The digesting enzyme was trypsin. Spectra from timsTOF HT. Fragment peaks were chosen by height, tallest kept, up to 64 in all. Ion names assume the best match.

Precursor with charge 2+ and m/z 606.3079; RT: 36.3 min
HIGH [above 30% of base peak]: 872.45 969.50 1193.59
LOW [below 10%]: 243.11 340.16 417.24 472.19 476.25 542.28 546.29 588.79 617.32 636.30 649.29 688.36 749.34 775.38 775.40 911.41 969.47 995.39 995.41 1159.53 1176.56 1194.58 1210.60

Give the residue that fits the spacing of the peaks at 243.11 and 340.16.
Peak-to-peak difference 97.05; matches proline (P), residue mass 97.05.

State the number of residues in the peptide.
11 residues.

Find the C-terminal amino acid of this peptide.
Arginine (R).

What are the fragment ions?
417.24 = y3; 546.29 = y4; 617.32 = y5; 688.36 = y6; 775.40 = y7; 872.45 = y8; 969.50 = y9; 542.28 = y10^2+; 243.11 = b2; 340.16 = b3; 476.25 = y9-H2O^2+; 649.29 = b7-NH3

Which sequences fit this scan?
QNPPSAAEIER [high]